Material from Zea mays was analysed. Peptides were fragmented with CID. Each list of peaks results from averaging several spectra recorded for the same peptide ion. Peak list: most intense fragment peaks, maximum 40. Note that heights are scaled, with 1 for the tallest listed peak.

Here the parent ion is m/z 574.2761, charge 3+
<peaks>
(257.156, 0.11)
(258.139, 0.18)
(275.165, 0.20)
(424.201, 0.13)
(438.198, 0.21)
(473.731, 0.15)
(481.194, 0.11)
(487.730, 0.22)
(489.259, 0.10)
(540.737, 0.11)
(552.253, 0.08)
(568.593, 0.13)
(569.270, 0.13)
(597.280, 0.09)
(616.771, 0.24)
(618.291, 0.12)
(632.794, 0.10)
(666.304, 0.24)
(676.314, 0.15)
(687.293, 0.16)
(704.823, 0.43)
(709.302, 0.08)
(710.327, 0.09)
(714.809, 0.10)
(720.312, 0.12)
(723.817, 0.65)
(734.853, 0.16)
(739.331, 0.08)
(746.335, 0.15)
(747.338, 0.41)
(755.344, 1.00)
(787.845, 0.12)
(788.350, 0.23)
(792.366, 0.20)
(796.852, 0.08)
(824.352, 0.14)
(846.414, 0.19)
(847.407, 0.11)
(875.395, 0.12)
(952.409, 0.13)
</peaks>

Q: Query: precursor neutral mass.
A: The expression (m/z − 1.00728) × 3 evaluates to 1719.806 Da.

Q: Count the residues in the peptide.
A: The peptide is 14 residues long.

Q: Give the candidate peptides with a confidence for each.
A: HDLDKEHVEEVDQK (99%)

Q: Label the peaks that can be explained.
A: 723.817 [b12++], 747.338 [y6], 616.771 [b10++], 666.304 [b11++], 788.350 [b13++ iso1], 487.730 [b8++], 438.198 [b7++], 275.165 [y2], 792.366 [y13++], 846.414 [y7], 258.139 [y2-NH3], 734.853 [y12++], 568.593 [parent-NH3+++], 875.395 [b7], 787.845 [b13++], 720.312 [b6-H2O], 618.291 [y5], 847.407 [y7 iso1], 257.156 [y2-H2O], 481.194 [b4], 489.259 [y4], 714.809 [b12-H2O++], 552.253 [b9++]

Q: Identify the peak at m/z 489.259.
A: m/z 489.259 is due to y4, that is, the last 4 residues (VDQK), charge 1+.